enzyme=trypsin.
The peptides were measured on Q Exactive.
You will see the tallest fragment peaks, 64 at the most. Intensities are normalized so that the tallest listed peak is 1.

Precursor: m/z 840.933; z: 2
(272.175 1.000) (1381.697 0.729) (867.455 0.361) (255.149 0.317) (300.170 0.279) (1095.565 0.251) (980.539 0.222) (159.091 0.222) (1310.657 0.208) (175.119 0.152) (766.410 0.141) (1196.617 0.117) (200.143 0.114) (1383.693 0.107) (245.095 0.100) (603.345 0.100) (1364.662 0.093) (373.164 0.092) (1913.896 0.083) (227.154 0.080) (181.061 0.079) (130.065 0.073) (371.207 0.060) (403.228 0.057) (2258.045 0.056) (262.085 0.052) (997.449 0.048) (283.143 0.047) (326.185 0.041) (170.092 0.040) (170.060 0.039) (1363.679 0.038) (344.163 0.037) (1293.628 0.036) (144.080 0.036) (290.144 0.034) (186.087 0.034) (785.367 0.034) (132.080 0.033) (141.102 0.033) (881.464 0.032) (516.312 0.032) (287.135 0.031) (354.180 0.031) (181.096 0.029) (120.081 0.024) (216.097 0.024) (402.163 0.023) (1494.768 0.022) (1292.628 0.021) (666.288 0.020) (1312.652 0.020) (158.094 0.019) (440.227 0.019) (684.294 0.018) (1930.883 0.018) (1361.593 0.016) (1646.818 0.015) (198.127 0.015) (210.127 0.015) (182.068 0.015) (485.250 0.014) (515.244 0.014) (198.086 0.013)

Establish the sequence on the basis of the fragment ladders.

The precursor m/z of 840.933 at charge 2+ translates to a neutral mass of 1679.851 Da.

y series (read from the C-terminus; start 19.018, water plus a proton):
y1 175.119: +156.101 = R
y2 290.144: +115.025 = D
y3 403.228: +113.084 = L/I
y4 516.312: +113.084 = L/I
y5 603.345: +87.033 = S
y6 766.410: +163.065 = Y
y7 867.455: +101.045 = T
y8 980.539: +113.084 = L/I
y9 1095.565: +115.026 = D
y10 1196.617: +101.052 = T
y11 1310.657: +114.040 = N
y12 1381.697: +71.040 = A
y13 1494.768: +113.071 = L/I
MH+ exceeds the last y ion by 186.09, corresponding to W

In the b series, reading runs from the N-terminus and begins at a proton (1.007):
b2 300.170: +299.163 = a gap consistent with L/I + W
b3 371.207: +71.037 = A
b4 485.250: +114.043 = N

WIANTDITYSILDR matches; calculated mass 1679.852 Da. Caveat: nothing in these steps tells L from I.

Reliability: 0.99
Identified fragments: 175.12 y1, 290.14 y2, 403.23 y3, 516.31 y4, 603.35 y5, 766.41 y6, 867.46 y7, 980.54 y8, 1095.57 y9, 1196.62 y10, 1310.66 y11, 1381.70 y12, 1494.77 y13, 300.17 b2, 371.21 b3, 485.25 b4, 158.09 y1-17, 1293.63 y11-17, 1363.68 y12-18, 1364.66 y12-17, 684.29 b6-17, 272.18 a2, 186.09 AN internal, 198.09 NT-18 internal, 216.10 NT internal, 287.14 ANT internal, 402.16 ANTD internal, 159.09 imm W